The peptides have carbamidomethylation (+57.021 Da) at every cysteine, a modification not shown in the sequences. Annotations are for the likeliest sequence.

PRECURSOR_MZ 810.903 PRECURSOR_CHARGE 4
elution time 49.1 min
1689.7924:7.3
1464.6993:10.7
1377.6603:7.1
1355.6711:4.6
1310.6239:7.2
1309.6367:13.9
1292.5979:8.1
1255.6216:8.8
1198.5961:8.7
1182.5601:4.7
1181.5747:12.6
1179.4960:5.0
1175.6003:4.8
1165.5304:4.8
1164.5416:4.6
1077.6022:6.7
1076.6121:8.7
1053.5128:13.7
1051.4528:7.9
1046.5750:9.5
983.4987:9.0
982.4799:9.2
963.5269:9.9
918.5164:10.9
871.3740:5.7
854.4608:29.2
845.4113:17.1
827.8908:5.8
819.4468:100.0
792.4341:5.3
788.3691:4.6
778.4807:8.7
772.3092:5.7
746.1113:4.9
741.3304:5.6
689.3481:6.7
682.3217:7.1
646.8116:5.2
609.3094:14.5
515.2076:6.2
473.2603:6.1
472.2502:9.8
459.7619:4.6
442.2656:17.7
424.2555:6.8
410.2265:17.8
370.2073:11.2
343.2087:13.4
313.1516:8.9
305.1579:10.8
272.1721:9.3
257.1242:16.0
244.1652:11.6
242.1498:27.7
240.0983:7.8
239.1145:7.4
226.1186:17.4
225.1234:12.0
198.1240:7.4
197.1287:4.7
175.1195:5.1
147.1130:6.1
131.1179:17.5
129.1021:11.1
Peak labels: y1 +R = 175.1195 | y2 +P = 272.1721 | y3 +A = 343.2087 | y4 +E = 472.2502 | y5 +H = 609.3094 | y5(2+) = 305.1579 | y7 +PL = 819.4468 | y7(2+) = 410.2265 | y8 +V = 918.5164 | y8(2+) = 459.7619 | y9 +Q = 1046.5750 | y10 +E = 1175.6003 | y12 +SD = 1377.6603 | y12(2+) = 689.3481 | y13 +S = 1464.6993 | y15(2+) +PQ = 845.4113 | b2 +LQ = 242.1498 | b3 +Q = 370.2073 | b12 = 1309.6367 | y14-NH3(2+) = 788.3691 | y22-NH3(2+) = 1255.6216 | b2-NH3 = 225.1234 | b12-NH3 = 1292.5979 | b12-NH3(2+) = 646.8116 | int VP = 197.1287 | int QP-CO = 198.1240 | int QP = 226.1186 | int QQ = 257.1242 | int PQS = 313.1516 | int PQSSD = 515.2076 | int PPMDLQ = 682.3217
Call: LQQQASGRPPMDLQPQSSDEQVPLHEAPR at M+1
Estimated confidence: fairly high, 90%
Modified residues: none
Formula: C136H219N43O47S
Monoisotopic mass: 3238.5789 Da
Share of listed intensity explained: 59%
Cleavages seen: 15 of 28
Protein match: AP-5 complex subunit sigma-1 (AP5S1, Q9NUS5)
Location: 67-95
Protein's organism: Homo sapiens
Measured neutral mass: 3239.583 Da (M+1 peak)
Order taken from the database: L1-Q2, Q4-D12, L13-Q14, P15-Q16, S18-D19, P23-L24

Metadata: The sample under study is from Homo sapiens. Proteins were subjected to digestion with trypsin. Fragmentation by HCD.